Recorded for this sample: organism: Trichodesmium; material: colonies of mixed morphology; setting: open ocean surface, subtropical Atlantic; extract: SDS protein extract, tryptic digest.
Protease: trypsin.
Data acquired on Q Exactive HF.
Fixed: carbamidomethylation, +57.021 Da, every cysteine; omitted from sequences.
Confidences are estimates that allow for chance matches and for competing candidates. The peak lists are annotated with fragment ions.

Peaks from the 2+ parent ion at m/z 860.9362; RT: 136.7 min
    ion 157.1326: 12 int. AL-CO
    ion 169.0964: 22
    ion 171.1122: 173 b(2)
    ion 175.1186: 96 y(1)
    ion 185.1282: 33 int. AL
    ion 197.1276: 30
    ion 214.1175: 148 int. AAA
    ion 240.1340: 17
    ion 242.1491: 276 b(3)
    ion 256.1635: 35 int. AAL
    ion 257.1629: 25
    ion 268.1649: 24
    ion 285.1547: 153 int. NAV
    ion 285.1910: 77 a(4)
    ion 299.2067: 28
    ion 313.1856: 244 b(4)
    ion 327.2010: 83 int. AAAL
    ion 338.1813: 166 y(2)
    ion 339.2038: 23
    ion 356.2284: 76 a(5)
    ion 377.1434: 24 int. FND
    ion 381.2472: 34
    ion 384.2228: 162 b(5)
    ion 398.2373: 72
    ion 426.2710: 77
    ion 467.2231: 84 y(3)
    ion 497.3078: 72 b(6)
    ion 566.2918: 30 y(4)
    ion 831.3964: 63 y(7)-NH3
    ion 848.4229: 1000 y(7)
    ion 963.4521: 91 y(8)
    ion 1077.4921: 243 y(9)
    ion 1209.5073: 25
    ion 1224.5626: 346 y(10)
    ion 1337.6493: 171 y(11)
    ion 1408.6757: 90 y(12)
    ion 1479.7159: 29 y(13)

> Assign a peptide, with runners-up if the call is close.
AVAAALFNDPNAVEYR
ID confidence: 99%

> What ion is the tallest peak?
The peak at m/z 848.4229 is assigned to y(7), which represents the last 7 residues (PNAVEYR), charge 1+.

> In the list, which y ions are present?
y1, y2, y3, y4, y7, y8, y9, y10, y11, y12 and y13.

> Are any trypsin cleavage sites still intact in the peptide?
Missed cleavages: none.